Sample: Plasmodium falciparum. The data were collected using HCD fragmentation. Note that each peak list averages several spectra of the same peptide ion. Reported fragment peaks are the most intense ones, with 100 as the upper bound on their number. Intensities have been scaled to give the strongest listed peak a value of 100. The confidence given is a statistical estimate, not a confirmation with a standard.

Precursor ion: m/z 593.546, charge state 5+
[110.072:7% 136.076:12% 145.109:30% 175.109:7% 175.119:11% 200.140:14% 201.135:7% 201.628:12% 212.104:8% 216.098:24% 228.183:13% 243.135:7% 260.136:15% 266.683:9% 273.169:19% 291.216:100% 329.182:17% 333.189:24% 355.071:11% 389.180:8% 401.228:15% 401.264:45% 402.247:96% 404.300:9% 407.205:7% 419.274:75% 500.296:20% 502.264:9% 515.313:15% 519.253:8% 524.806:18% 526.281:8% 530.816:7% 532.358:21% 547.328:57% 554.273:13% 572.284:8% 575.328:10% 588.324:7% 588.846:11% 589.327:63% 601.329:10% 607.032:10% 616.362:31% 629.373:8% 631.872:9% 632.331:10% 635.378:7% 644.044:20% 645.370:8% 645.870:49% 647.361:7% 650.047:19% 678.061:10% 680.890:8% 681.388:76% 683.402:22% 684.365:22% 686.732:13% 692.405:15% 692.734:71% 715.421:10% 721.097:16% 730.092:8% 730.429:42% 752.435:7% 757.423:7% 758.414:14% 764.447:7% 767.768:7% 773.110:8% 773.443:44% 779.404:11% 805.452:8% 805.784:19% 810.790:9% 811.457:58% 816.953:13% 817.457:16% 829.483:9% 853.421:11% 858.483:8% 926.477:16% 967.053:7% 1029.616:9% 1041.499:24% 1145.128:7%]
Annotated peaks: 145.109 is cleaved tag; 201.628 is y2-NH3++; 243.135 is internal EL; 266.683 is y3++; 273.169 is b1; 291.216 is y1; 401.228 is b2; 401.264 is y2-H2O; 402.247 is y2-NH3; 419.274 is y2; 500.296 is b3; 524.806 is b6++; 532.358 is y3; 589.327 is b7++; 616.362 is b12+++; 645.870 is b8++; 647.361 is b4; 650.047 is b13+++; 681.388 is b9++; 692.734 is b14+++; 730.429 is b15+++; 752.435 is y10++; 773.443 is b16+++; 811.457 is b17+++
Candidates, best first:
* [iTRAQ4plex]-QQVFEK[iTRAQ4plex]ELAVNK[iTRAQ4plex]TQLENIQK[iTRAQ4plex]	near certain
Chemical formula: C121[13C]12H223N33[15N]4O38 | Intensity explained: 55% | Backbone bonds with an ion: 17 of 19 | Residues the ladder does not order: E5-K6, N11-K12